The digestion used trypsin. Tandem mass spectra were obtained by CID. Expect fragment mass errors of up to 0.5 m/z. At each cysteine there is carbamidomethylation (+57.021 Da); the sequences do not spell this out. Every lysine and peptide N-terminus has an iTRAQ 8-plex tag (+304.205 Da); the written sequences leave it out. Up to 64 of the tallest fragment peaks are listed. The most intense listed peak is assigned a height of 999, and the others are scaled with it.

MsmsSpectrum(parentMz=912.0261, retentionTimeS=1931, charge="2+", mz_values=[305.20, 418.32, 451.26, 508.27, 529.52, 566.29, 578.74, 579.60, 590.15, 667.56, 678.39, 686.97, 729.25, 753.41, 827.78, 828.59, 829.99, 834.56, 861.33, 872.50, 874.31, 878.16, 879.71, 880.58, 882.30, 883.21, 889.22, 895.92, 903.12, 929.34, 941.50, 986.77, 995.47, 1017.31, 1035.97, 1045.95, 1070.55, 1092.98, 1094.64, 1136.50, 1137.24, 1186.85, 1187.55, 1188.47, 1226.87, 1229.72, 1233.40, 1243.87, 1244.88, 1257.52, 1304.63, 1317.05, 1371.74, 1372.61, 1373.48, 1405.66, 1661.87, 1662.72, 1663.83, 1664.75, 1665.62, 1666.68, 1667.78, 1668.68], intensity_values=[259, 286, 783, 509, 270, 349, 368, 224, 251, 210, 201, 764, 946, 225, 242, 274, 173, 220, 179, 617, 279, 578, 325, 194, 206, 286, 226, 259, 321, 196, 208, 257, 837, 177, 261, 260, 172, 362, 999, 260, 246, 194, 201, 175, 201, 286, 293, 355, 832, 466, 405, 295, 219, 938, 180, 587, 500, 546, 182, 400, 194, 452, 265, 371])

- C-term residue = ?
  Residue: lysine (K).

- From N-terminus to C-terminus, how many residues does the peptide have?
  10 residues.

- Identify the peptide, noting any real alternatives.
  {"LTAYELVYDK": "99%"}

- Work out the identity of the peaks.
  418.32 b1 | 451.26 y1 | 566.29 y2 | 729.25 y3 | 753.41 b4 | 828.59 y4 | 882.30 b5 | 903.12 precursor-H2O++ | 941.50 y5 | 995.47 b6 | 1070.55 y6 | 1094.64 b7 | 1257.52 b8 | 1304.63 y8 | 1372.61 b9 | 1373.48 b9 13C | 1405.66 y9

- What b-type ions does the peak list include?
  b1, b4, b5, b6, b7, b8 and b9.